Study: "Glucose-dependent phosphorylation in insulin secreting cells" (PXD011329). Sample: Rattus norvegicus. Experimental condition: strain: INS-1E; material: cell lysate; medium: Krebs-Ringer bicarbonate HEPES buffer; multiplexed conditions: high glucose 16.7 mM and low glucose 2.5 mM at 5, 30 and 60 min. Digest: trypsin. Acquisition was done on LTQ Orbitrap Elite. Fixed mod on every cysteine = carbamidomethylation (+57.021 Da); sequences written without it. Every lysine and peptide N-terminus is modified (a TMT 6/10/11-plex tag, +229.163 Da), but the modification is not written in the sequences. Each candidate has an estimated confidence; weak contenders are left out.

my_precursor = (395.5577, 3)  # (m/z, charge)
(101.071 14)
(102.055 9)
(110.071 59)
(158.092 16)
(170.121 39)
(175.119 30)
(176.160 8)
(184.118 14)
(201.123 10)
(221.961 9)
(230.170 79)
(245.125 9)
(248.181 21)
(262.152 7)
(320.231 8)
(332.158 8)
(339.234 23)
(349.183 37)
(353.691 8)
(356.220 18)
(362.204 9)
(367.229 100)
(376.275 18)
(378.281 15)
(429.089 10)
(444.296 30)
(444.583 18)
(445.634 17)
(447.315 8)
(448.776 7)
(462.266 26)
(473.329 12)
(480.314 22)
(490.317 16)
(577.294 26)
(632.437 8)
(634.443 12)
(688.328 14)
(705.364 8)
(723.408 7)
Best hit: HLQDLSSR
Chance of being right: 98%
Error: +0.0 ppm
Precursor neutral mass: 1183.651 Da
Residues the ladder does not order: none
Assignments: 367.229 is b1; 230.170 is tag ion; 110.071 is imm H; 349.183 is y3; 175.119 is y1; 462.266 is y4; 577.294 is y5; 339.234 is a1; 480.314 is b2; 158.092 is y1-NH3; 184.118 is b1^2; 688.328 is y6-NH3; 101.071 is imm Q; 201.123 is internal LS; 362.204 is b4^2; 245.125 is y2-NH3; 332.158 is y3-NH3; 353.691 is b4-NH3^2; 262.152 is y2